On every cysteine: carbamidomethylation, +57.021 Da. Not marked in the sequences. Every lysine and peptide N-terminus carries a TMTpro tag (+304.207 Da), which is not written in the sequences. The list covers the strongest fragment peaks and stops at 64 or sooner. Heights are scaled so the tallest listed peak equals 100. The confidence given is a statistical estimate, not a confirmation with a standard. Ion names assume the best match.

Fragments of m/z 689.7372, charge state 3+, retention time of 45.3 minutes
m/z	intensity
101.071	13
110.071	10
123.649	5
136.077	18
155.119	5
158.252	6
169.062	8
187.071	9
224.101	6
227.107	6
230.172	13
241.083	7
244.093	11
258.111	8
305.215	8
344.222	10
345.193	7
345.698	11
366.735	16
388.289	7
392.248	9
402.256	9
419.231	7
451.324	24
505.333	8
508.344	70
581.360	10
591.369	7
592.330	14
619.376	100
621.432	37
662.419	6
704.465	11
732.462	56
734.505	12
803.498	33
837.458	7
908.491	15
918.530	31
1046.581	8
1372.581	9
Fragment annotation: 451.32 y1 +K; 508.34 y2 +G; 621.43 y3 +L; 734.51 y4 +L; 392.25 b1 +S; 505.33 b2 +L; 619.38 b3 +N; 732.46 b4 +I; 803.50 b5 +A; 918.53 b6 +D; 1046.58 b7 +Q; 704.47 a4; 187.07 internal AD; 244.09 internal DQ; 258.11 internal QE; 101.07 immonium Q; 305.22 tag ion
Best match: SLNIADQEGTLLGK
Reliability: confident
Modifications: only the fixed ones
Molecular formula: C78[13C]14H157N19[15N]4O29
Error: +1.4 ppm
Backbone bonds with an ion: 11 of 13
Protein's organism: Mus musculus
Residues the ladder does not order: E8-T10

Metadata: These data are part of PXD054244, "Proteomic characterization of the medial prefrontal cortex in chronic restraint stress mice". The sample was taken from Mus musculus. Medial prefrontal cortex lysed in SDS buffer with protease inhibitors, reduced with DTT, alkylated with iodoacetamide, acetone precipitated, digested, TMT labelled; LC-MS/MS on Orbitrap Fusion Lumos. Experimental condition: material: medial prefrontal cortex. The peptides result from digestion with trypsin. Spectra were acquired on Orbitrap Fusion Lumos.